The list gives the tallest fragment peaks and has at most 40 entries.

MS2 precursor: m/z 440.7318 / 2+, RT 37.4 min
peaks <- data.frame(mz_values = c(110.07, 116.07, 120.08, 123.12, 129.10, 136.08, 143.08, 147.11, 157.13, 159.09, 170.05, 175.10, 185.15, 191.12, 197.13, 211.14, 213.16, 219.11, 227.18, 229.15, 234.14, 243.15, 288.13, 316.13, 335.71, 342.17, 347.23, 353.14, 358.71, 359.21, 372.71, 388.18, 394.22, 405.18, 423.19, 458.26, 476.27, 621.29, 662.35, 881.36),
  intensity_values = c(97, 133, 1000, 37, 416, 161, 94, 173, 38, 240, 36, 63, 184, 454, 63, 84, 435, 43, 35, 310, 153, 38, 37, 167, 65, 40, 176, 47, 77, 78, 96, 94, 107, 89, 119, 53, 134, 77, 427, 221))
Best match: AFWELSK
Match probability: 99%
PTMs: none | Formula: C43H61N9O11 | Calculated mass: 879.4491 Da | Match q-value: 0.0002 | Order taken from the database: A1-F2
What each peak is:
ion	m/z
imm(F)	120.08
y1-H2O	129.10
y1	147.11
imm(W)	159.09
a2	191.12
b2	219.11
y2	234.14
internal-WE-CO	288.13
internal-WE	316.13
y3	347.23
y4-H2O	458.26
y4	476.27
y5	662.35

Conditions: Peptides were generated by digestion with trypsin.